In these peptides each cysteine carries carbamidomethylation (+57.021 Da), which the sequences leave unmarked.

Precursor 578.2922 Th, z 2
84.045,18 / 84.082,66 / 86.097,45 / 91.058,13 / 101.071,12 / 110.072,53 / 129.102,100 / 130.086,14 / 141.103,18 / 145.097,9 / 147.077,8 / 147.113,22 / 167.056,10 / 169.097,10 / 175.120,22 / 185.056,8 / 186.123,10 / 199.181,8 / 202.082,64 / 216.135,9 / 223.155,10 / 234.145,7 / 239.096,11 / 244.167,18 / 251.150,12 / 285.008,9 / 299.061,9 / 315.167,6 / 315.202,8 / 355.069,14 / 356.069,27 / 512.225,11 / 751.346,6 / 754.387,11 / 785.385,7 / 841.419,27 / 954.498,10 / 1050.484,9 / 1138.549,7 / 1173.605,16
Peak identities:
  129.102 y1-H2O
  84.082 Imm-K-NH3
  202.082 b2
  110.072 Imm-H
  86.097 Imm-L/I
  841.419 y8
  147.113 y1
  244.167 y2
  130.086 y1-NH3
  754.387 y7
  954.498 y9
  315.202 y3
  185.056 b2-NH3
  315.167 b3
First choice: SNLSNTSHAPK, confident, 99%
Modifications: none
Calculated monoisotopic mass: 1154.5680 Da
Precursor error: +1.6 ppm
Bond coverage: 6 of 10
Protein's organism: Mus musculus
Specificity: one end was not made by the enzyme

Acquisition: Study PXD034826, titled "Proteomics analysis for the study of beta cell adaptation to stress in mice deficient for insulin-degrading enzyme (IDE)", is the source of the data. Organism(s): Mus musculus. Sample conditions: strain: NOD; material: pancreatic islets. The peptides result from digestion with trypsin. Which instrument? timsTOF. Fragment peaks have been charge-reduced to 1+ wherever their charge could be determined.